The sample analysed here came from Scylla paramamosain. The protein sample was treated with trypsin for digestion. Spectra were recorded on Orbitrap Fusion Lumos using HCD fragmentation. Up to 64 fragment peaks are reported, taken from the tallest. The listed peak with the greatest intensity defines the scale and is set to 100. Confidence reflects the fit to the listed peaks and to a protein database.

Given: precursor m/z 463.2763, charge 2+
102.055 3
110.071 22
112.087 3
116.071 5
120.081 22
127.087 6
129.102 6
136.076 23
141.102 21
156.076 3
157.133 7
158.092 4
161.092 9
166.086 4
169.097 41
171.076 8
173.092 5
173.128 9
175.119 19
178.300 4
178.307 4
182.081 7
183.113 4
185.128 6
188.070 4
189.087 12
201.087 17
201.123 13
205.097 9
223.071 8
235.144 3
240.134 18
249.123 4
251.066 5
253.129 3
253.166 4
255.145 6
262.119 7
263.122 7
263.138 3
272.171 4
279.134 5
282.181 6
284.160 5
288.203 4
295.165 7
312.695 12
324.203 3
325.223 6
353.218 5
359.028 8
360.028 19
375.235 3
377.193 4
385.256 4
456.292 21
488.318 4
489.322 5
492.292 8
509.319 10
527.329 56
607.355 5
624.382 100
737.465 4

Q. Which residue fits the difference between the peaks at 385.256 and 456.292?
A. Gap 71.036: alanine (A), residue mass 71.037.

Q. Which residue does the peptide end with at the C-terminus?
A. Proline, symbol P.

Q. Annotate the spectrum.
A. y1 +P 116.071, y2 +R 272.171, y3 +I 385.256, y4 +A 456.292, y5 +A 527.329, y6 +P 624.382, y6++ 312.695, y7 +I 737.465, b2 +TS 189.087, y2-NH3 255.145, y6-NH3 607.355, b2-H2O 171.076, b3-H2O 284.160, a2 161.092, internal PAA 240.134, internal IPA 282.181, internal IPAA 353.218, internal PAAIR 509.319, imm R-NH3 112.087

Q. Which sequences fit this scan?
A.
#1 TSIPAAIRP (confidence 99%)